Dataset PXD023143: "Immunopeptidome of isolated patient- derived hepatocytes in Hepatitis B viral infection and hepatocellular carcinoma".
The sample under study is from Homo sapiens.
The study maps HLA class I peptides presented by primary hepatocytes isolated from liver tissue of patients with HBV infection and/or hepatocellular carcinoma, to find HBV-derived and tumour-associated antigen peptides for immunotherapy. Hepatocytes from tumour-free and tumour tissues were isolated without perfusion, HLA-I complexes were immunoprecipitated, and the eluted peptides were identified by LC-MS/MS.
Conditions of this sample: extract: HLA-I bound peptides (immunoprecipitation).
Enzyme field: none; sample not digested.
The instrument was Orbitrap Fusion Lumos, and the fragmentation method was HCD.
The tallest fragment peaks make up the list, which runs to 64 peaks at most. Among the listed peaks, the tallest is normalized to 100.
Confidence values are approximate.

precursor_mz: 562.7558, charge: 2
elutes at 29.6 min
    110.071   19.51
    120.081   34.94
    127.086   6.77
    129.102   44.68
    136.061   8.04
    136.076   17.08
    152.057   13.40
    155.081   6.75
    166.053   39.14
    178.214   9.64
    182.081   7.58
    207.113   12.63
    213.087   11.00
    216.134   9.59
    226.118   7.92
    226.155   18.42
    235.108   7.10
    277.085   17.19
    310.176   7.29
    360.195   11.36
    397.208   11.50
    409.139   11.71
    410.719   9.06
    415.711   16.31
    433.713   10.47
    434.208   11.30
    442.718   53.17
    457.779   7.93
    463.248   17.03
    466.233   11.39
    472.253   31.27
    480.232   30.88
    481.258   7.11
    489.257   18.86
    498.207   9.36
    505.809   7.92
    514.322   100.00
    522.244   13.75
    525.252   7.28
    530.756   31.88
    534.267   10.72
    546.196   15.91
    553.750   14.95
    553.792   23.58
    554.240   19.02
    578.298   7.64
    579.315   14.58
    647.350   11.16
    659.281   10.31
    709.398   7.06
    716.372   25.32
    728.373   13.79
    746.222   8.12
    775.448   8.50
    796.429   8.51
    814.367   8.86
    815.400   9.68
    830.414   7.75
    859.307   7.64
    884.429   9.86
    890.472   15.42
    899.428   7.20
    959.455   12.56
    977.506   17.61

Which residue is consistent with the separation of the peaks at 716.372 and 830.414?
The gap amounts to 114.042; the matching residue is asparagine (N) at residue mass 114.043.

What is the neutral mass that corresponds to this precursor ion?
Using (m/z − 1.00728) × 2, the mass is 1123.497 Da.

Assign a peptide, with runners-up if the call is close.
#1 [Gln->pyro-Glu]-QEPKIHNEM[Oxidation] (confidence 0.99)

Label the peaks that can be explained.
y(7) 2+ 442.718, y(1) 166.053, prec-CH4SO 2+ 530.756, b(8) 2+ 480.232, b(6) 716.372, imm H 110.071, prec-NH3 2+ 554.240, y(2)-H2O 277.085, b(7) 2+ 415.711, y(4) 546.196, prec-H2O 2+ 553.750, b(5) 579.315, b(8) 959.455, y(3) 409.139, b(4) 466.233, y(7)-NH3 2+ 434.208, a(2) 213.087, y(7)-H2O 2+ 433.713, y(5) 659.281, y(7) 884.429, y(7)-CH4SO 2+ 410.719, b(7) 830.414
Apparently also in the isolation window: FSDKLHSKY (2+, m/z 562.79): y(1) 182.081, b(2) 235.108, y(2) 310.176, y(3) 397.208, y(4) 534.267, y(5) 647.350, b(6) 728.373, y(6) 775.448, b(7) 815.400, y(7) 890.472, y(8) 977.506